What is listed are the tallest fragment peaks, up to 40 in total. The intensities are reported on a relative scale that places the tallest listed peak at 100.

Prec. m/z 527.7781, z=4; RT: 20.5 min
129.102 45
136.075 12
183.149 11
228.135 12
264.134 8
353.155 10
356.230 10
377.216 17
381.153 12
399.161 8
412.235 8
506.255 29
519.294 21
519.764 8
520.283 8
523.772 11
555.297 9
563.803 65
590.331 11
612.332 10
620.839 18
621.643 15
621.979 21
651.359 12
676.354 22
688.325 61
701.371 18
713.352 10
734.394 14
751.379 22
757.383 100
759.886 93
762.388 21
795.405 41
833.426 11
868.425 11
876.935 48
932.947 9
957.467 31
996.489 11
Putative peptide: KVQYAPERPGPQPT(-h2o)AETTR (very low, 35%) / none of these (moderate, 65%)
Peak annotations:
y7 757.383
y14 2+ 759.886
b10 2+ 563.803
y16 2+ 876.935
y15 2+ 795.405
y4 506.255
y14-NH3 2+ 751.379
b12 2+ 676.354
b4 519.294
y3 377.216
imm Y 136.075
int VQ 228.135
b5 590.331
y8-NH3 868.425
b11 2+ 612.332
b3 356.230
b10-NH3 2+ 555.297

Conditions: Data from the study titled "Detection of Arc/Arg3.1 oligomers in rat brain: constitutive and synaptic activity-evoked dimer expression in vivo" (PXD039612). The sample under study is from Rattus norvegicus. The protein sample was treated with trypsin for digestion. MS instrument: Orbitrap Exploris 480 | fragmentation: HCD.